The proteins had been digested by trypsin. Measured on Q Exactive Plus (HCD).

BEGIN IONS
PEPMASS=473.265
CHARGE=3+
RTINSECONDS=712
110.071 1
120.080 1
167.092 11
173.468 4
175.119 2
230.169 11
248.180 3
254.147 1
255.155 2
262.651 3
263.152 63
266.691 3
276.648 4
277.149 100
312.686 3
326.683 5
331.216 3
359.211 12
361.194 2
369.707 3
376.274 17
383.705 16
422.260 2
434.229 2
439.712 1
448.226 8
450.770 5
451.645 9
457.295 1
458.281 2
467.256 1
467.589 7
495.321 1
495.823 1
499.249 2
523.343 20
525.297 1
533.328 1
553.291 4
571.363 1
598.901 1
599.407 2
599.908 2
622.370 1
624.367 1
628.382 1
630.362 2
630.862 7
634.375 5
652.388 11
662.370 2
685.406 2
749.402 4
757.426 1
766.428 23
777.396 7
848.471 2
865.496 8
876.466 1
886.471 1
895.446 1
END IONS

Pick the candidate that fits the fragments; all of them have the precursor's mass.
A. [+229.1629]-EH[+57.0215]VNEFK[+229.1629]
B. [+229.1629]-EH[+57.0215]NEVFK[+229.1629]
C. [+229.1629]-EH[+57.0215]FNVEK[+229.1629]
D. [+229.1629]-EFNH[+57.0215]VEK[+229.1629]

Which one? A, [+229.1629]-EH[+57.0215]VNEFK[+229.1629].

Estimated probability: 90%
Assigned peaks: y1 at 376.274, y2 at 523.343, y3 at 652.388, y4 at 766.428, y5 at 865.496, b1 at 359.211, b2 at 553.291, b2++ at 277.149, b3++ at 326.683, b4++ at 383.705, b5 at 895.446, b5++ at 448.226, y3-H2O at 634.375, y4-NH3 at 749.402, y5-NH3 at 848.471, b5-NH3++ at 439.712, a1 at 331.216, a2 at 525.297, a3 at 624.367, parent-H2O+++ at 467.256, parent-NH3+++ at 467.589, H immonium at 110.071, F immonium at 120.080, cleaved tag at 230.169